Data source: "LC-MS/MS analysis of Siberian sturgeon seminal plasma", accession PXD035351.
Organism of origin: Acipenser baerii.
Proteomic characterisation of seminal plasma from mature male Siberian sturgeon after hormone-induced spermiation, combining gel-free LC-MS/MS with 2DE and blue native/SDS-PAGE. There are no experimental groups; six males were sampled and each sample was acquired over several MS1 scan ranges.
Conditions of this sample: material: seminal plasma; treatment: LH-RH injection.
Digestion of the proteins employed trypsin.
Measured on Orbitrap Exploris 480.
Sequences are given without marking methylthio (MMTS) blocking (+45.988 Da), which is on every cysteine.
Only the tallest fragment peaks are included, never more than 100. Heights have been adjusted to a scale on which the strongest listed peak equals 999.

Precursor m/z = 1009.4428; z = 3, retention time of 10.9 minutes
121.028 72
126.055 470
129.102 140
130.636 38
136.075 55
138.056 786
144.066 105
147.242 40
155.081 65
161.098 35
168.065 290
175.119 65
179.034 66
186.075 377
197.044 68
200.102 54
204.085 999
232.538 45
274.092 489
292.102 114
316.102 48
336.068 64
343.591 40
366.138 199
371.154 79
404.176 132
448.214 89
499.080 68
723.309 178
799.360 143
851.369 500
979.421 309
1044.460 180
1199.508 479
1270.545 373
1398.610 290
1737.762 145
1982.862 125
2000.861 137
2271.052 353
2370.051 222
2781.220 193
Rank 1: SGTPGTDGGKGEPGNTGSAGAAGYQGASGMSGER
Match confidence: very likely, 90%
Formula: C119H188N40O51S
Calculated mass: 3025.3068 Da
Precursor error: -0.1 ppm
Explained intensity: 34%
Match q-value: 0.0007
Precursor neutral mass: 3025.307 Da
Specificity: one end was not made by the enzyme
Stretches of unproven order: S1-T3, P4-E12, P13-A19, G20-A21, G23-Y24, G26-A27, S28-M30, S31-E33
Fragment matches:
136.075,Imm-Y
175.119,y1+
200.102,int(AGA)
371.154,int(PGTD)
448.214,y4+
723.309,y7+
851.369,y9+
979.421,y10+
1044.460,b12+
1199.508,y12+
1270.545,y13+
1398.610,y15+
1982.862,y22+
2781.220,y31+